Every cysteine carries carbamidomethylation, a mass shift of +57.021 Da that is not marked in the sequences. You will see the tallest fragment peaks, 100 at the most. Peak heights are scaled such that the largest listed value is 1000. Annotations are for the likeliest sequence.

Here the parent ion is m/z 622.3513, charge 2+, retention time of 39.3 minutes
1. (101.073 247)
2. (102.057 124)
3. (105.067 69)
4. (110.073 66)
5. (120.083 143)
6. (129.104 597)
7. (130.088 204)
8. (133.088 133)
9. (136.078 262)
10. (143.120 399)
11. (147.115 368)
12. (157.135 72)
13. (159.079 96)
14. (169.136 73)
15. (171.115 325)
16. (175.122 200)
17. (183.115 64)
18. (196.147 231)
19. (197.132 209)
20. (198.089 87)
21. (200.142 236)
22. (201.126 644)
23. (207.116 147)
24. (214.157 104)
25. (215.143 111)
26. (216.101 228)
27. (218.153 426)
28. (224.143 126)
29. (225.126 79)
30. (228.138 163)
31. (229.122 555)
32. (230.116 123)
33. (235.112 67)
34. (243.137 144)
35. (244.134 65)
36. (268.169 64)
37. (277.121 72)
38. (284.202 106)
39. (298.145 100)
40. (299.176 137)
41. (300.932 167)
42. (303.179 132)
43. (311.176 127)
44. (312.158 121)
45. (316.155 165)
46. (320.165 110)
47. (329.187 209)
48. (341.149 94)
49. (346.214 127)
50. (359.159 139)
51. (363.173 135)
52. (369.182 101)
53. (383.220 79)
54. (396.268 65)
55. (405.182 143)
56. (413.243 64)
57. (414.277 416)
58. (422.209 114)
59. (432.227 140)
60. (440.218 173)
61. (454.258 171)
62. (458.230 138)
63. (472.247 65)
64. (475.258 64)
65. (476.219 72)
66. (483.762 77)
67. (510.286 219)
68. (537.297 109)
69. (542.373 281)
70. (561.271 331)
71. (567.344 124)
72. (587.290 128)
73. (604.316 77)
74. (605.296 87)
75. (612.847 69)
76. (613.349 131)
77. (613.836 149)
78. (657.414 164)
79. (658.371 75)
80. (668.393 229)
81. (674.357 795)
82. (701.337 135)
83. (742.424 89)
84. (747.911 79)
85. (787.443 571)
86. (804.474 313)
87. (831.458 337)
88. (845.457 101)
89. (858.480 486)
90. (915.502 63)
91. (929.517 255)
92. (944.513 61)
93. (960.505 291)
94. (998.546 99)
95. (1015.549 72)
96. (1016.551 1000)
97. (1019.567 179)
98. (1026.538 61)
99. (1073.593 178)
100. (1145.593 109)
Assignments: 143.120 a2, 831.458 y7, 171.115 b2, 960.505 y8, 136.078 Y immonium, 668.393 y6, 175.122 y1, 1073.593 y9, 454.258 y4, 613.836 parent-NH3 2+, 613.349 parent-H2O 2+, 102.057 E immonium, 567.344 y5, 537.297 y9 2+, 284.202 b3, 998.546 b9, 383.220 y3, 110.073 H immonium, 472.247 y8-NH3 2+, 413.243 b4
Shortlist:
#1 AVIEYTIAHAR - firm, 99%
Mods: none | Elemental formula: C56H90N16O16 | Intensity explained: 19% | Bonds covered: 9 of 10 | Observed mass: 1242.688 Da | Order taken from the database: A1-V2
Apparently also in the isolation window: VESAAILEEQR (2+), giving 229.122 b2, 303.179 y2, 316.155 b3, 432.227 y3, 458.230 b5, 561.271 y4, 674.357 y5, 787.443 y6, 858.480 y7, 929.517 y8, 1016.551 y9, 1145.593 y10

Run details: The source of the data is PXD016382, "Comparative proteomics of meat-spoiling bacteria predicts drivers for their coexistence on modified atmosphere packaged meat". Sample details: material: bacterial cells; medium: meat simulation medium; time: exponential growth phase. Protease for the digest: trypsin. Fragment spectra were generated by HCD and measured on Q Exactive HF-X.